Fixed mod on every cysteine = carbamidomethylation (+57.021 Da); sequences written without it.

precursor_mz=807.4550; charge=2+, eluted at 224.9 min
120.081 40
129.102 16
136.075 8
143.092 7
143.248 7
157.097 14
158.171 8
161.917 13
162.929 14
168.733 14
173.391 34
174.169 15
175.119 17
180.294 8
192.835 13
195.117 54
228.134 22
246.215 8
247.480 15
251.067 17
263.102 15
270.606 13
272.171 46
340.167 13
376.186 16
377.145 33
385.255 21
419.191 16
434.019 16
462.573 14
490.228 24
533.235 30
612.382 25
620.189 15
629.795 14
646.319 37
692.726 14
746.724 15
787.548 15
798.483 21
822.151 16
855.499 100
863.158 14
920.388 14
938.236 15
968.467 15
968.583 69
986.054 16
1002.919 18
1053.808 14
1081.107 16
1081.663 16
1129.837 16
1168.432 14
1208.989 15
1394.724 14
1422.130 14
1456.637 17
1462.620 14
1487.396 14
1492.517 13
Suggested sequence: (carb)-LFDNILGSVVQIPR (prob. 0.90)
Modified residues: carbamylation on the N-terminus
Elemental formula: C73H120N20O21
Theoretical neutral mass: 1612.8937 Da
Precursor error: +1.1 ppm
Share of listed intensity explained: 43%
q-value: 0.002
Order not shown by the fragments: F2-D3, S8-V9, V10-Q11
Peak assignments:
120.081 40 F immonium
129.102 16 a1
136.075 8 ?
143.092 7 ?
143.248 7 ?
157.097 14 b1
158.171 8 ?
161.917 13 ?
162.929 14 ?
168.733 14 ?
173.391 34 ?
174.169 15 ?
175.119 17 y1
180.294 8 ?
192.835 13 ?
195.117 54 ?
228.134 22 ?
246.215 8 ?
247.480 15 ?
251.067 17 ?
263.102 15 ?
270.606 13 ?
272.171 46 y2
340.167 13 ?
376.186 16 ?
377.145 33 FDN internal
385.255 21 y3
419.191 16 b3
434.019 16 ?
462.573 14 ?
490.228 24 FDNI internal
533.235 30 b4
612.382 25 y5
620.189 15 ?
629.795 14 ?
646.319 37 b5
692.726 14 ?
746.724 15 ?
787.548 15 ?
798.483 21 y7
822.151 16 ?
855.499 100 y8
863.158 14 ?
920.388 14 ?
938.236 15 ?
968.467 15 ?
968.583 69 y9
986.054 16 ?
1002.919 18 ?
1053.808 14 ?
1081.107 16 ?
1081.663 16 y10
1129.837 16 ?
1168.432 14 ?
1208.989 15 ?
1394.724 14 ?
1422.130 14 ?
1456.637 17 ?
1462.620 14 ?
1487.396 14 ?
1492.517 13 ?

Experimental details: Conditions of this sample: organism: human gut microbiota; material: fecal microbes (stool). Digestion enzyme: trypsin. Instrument = Orbitrap Fusion; fragmentation = HCD.